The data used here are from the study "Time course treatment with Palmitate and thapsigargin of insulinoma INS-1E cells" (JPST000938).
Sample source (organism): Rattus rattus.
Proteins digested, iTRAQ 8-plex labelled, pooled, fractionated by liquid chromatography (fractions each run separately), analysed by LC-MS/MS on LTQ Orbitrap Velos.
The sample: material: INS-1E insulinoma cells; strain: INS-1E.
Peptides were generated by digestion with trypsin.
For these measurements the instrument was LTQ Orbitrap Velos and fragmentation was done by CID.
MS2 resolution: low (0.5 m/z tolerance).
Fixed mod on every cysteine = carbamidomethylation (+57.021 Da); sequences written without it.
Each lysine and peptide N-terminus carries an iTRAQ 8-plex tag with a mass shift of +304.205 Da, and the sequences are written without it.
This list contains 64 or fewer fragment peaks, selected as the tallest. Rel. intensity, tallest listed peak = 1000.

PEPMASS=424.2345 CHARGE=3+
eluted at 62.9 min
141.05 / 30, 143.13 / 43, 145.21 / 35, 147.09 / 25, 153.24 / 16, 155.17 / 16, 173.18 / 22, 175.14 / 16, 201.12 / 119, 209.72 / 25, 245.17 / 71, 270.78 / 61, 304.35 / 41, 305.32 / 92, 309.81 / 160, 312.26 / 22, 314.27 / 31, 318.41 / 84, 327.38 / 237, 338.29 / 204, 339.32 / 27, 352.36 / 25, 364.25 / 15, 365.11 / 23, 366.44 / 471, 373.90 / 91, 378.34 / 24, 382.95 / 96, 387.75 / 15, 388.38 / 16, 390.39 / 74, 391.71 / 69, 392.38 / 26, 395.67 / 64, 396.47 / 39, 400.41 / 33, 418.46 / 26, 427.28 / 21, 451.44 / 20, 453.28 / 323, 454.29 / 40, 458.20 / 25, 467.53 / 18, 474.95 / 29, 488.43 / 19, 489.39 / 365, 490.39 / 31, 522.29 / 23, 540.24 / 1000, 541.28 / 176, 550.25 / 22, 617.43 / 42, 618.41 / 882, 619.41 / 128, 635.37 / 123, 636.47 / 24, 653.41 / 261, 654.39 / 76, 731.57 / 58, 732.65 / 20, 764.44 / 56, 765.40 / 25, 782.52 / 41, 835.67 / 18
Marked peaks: 175.14 (y1) | 270.78 (y4++) | 309.81 (b3++) | 318.41 (y5-H2O++) | 327.38 (y5++) | 338.29 (y2) | 366.44 (b4++) | 382.95 (y6-H2O++) | 390.39 (a1) | 391.71 (y6++) | 427.28 (y7++) | 453.28 (y3) | 454.29 (y3 isotope) | 489.39 (b2) | 490.39 (b2 isotope) | 522.29 (y4-H2O) | 540.24 (y4) | 541.28 (y4 isotope) | 618.41 (b3) | 619.41 (b3 isotope) | 635.37 (y5-H2O) | 636.47 (y5-H2O isotope) | 653.41 (y5) | 654.39 (y5 isotope) | 731.57 (b4) | 732.65 (b4 isotope) | 764.44 (y6-H2O) | 782.52 (y6)
Rank 1: LAELSDYR, high
PTMs: only the fixed ones
Theoretical neutral mass: 1269.6872 Da
Precursor mass error: -4.3 ppm
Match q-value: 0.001
Measured neutral mass: 1269.682 Da
Order not fixed by the main ion series: none